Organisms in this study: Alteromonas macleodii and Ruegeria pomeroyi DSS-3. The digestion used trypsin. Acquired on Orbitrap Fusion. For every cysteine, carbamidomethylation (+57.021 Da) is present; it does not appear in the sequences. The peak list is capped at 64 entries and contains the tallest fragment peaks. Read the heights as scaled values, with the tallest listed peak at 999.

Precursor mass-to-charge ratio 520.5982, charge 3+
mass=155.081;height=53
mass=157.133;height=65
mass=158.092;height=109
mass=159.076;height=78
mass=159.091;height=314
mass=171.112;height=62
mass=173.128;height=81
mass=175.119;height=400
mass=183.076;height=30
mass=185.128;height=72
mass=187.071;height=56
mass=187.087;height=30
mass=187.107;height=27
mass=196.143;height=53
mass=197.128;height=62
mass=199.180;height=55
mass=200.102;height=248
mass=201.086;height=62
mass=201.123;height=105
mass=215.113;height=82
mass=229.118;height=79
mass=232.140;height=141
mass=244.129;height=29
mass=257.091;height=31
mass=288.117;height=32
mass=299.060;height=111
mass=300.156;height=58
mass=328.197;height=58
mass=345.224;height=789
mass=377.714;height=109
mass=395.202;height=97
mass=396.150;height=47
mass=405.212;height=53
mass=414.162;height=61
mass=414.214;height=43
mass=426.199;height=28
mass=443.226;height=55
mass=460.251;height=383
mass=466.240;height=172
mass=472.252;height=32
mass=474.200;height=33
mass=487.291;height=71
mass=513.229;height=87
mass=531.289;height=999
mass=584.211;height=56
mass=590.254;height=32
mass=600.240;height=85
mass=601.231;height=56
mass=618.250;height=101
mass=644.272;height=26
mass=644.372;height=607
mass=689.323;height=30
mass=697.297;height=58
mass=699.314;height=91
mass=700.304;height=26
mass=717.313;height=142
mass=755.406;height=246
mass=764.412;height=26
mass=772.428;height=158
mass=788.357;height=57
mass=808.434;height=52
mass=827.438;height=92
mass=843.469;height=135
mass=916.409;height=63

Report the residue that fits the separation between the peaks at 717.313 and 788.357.
The spacing of 71.044 matches alanine (A), whose residue mass is 71.037.

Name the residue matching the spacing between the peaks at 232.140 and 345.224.
Taking the difference yields 113.084, in agreement with leucine or isoleucine (L/I), residue mass 113.084.

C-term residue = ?
Arginine, symbol R.

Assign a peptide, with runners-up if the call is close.
WSAESGVAQIADLGR (99%)

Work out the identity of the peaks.
175.119 = y1; 232.140 = y2; 345.224 = y3; 460.251 = y4; 531.289 = y5; 644.372 = y6; 772.428 = y7; 843.469 = y8; 474.200 = b4; 618.250 = b6; 717.313 = b7; 788.357 = b8; 916.409 = b9; 158.092 = y1-NH3; 215.113 = y2-NH3; 328.197 = y3-NH3; 443.226 = y4-NH3; 755.406 = y7-NH3; 377.714 = y7-H2O++; 600.240 = b6-H2O; 699.314 = b7-H2O; 590.254 = a6; 689.323 = a7; 157.133 = internal-IA-CO; 159.076 = internal-SA; 171.112 = internal-VA; 183.076 = internal-AE-H2O; 185.128 = internal-IA; 187.071 = internal-AD; 200.102 = internal-AQ; 201.086 = internal-AE; 201.123 = internal-DL-CO; 229.118 = internal-DL; 244.129 = internal-SGV; 288.117 = internal-SAE; 300.156 = internal-IAD; 159.091 = W immonium

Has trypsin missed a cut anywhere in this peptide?
None present.

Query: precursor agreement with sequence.
Calc. m/z 520.5986, error -0.8 ppm.

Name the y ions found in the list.
y1, y2, y3, y4, y5, y6, y7 and y8.

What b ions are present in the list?
b4, b6, b7, b8 and b9.